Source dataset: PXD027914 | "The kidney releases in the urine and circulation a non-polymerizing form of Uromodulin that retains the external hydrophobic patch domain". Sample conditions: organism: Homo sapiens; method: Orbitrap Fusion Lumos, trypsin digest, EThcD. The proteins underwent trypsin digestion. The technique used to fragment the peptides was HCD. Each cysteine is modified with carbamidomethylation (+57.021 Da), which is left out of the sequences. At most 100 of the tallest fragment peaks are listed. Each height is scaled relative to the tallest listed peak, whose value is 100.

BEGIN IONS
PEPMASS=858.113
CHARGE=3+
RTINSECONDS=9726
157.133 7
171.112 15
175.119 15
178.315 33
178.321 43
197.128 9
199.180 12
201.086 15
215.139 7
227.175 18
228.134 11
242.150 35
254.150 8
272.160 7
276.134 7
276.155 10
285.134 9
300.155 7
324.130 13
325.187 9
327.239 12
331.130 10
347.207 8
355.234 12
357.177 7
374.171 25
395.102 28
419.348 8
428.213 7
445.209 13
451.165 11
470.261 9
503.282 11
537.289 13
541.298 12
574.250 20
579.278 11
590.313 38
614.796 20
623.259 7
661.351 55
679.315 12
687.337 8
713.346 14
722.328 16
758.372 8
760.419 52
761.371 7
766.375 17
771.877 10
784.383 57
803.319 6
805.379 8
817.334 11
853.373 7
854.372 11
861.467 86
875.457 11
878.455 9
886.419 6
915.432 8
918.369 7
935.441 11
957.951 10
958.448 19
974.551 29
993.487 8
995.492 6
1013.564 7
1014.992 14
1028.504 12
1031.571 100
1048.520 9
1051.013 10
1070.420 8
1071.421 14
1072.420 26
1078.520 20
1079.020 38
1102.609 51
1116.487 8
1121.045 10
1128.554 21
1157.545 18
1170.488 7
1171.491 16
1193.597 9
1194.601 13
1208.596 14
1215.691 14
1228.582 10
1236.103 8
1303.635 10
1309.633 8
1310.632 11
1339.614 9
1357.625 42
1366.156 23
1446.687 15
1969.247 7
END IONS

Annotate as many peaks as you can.
mz,ion
276.155,y2 +EK
503.282,y4 +NL
590.313,y5 +S
661.351,y6 +A
760.419,y7 +V
861.467,y8 +T
974.551,y9 +L
1031.571,y10 +G
1102.609,y11 +A
1215.691,y12 +L
171.112,b2 +VA
242.150,b3 +A
713.346,b8
784.383,b9 +A
1028.504,b11 +PF
1157.545,b12 +E
1228.582,b13 +A
1357.625,b14 +E
1013.564,y10-H2O
766.375,b9-H2O
1339.614,b14-H2O
197.128,LT-H2O internal
201.086,AE internal
215.139,LT internal
228.134,NL internal
254.150,GLT-H2O internal
272.160,GLT internal
355.234,LAGL internal
357.177,NLE internal
374.171,PFE internal
445.209,APFE internal
574.250,PFEAE internal
687.337,PFEAEL internal

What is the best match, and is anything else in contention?
VAAVDAEGAPFEAELAGLTVASNLEK (prob. 0.99)

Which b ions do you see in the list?
b2, b3, b8, b9, b11, b12, b13 and b14.

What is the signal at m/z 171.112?
That peak, m/z 171.112, is b2: the first 2 residues (VA), charge 1+.

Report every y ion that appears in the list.
y2, y4, y5, y6, y7, y8, y9, y10, y11 and y12.